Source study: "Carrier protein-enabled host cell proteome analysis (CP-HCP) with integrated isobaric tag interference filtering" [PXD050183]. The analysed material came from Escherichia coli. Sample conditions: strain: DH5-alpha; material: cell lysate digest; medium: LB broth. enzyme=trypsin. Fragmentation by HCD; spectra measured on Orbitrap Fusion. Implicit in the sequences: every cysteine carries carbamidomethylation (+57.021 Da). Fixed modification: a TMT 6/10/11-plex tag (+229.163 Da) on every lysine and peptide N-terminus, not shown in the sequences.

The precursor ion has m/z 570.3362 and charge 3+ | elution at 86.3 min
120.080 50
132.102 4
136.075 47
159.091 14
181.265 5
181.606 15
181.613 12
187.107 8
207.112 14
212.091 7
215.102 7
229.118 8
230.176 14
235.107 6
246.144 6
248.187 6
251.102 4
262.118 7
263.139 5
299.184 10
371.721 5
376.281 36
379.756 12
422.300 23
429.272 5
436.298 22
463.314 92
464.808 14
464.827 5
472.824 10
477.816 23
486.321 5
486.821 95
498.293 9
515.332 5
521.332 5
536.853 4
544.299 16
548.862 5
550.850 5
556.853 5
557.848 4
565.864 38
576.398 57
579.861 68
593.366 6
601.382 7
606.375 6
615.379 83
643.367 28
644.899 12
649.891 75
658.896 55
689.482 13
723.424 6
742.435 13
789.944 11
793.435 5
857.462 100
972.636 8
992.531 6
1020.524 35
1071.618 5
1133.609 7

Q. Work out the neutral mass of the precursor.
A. Computed: 1707.987 Da. Method: (m/z − 1.00728) × 3.

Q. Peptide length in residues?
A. It has 11 residues.

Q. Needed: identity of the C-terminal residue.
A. The residue is leucine or isoleucine (L/I).

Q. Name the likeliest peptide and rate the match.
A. KGNITWASFNL - near certain, 99%

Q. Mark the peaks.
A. imm. F 120.080, y1 132.102, imm. W 159.091, y2-NH3 229.118, y2 246.144, b3++ 379.756, b4++ 436.298, b5-H2O++ 477.816, b5++ 486.821, b6++ 579.861, b7-H2O++ 606.375, b7++ 615.379, b8-H2O++ 649.891, b8++ 658.896, b9-H2O++ 723.424, b5 972.636

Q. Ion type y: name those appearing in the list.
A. y1 and y2.

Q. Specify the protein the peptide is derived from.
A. Trehalose-6-phosphate synthase (otsA, Q8XCE7), residues 58 to 68.